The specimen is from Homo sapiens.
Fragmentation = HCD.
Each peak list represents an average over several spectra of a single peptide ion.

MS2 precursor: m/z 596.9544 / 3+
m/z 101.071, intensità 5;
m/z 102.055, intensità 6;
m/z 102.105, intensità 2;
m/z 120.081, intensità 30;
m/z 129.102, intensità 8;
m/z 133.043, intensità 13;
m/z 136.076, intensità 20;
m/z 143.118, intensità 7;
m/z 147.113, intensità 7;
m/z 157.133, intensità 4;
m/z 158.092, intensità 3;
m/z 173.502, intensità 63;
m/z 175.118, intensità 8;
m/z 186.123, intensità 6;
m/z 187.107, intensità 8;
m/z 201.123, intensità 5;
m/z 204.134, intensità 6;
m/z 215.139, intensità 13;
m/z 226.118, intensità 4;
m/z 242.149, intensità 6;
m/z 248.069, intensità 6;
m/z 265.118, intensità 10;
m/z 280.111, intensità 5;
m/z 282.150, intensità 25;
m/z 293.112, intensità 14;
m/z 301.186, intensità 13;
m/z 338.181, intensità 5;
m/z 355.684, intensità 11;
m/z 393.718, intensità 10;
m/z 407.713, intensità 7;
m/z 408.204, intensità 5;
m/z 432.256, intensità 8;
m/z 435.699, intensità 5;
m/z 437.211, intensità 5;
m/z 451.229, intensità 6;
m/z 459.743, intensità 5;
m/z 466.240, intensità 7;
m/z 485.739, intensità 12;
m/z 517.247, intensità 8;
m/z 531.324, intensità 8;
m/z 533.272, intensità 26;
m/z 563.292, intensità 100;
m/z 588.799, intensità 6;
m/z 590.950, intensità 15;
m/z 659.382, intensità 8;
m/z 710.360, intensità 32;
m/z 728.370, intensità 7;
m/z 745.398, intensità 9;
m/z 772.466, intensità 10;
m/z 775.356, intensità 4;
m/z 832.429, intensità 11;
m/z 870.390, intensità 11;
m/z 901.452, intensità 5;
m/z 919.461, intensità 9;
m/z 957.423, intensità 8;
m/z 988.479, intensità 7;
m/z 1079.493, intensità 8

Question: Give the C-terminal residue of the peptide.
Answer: Arginine (R)

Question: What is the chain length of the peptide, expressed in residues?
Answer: A total of 14 residues.

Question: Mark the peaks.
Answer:
mz,ion
175.118,y1+ +R
338.181,y2+ +Y
466.240,y3+ +Q
563.292,y4+ +P
282.150,y4++
710.360,y5+ +F
355.684,y5++
870.390,y6+ +C[Carbamidomethyl]
435.699,y6++
957.423,y7+ +S
242.149,b2+ +QL
745.398,b6+
832.429,b7+ +S
919.461,b8+ +S
1079.493,b9+ +C[Carbamidomethyl]
158.092,y1-NH3+
728.370,b6-NH3+
407.713,b7-H2O++
408.204,b7-NH3++
901.452,b8-H2O+
451.229,b8-H2O++
101.071,a1+
590.950,precursor-H2O+++
226.118,internal PQ
248.069,internal SC[Carbamidomethyl]
120.081,F immonium
133.043,C(cam) immonium
136.076,Y immonium

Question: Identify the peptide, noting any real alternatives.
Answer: QLRPSYSSC[Carbamidomethyl]FPQYR (99%)

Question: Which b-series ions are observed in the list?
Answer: b2, b6, b7, b8 and b9.

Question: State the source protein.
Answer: Keratinocyte proline-rich protein (KPRP, Q5T749), residues 209 to 222.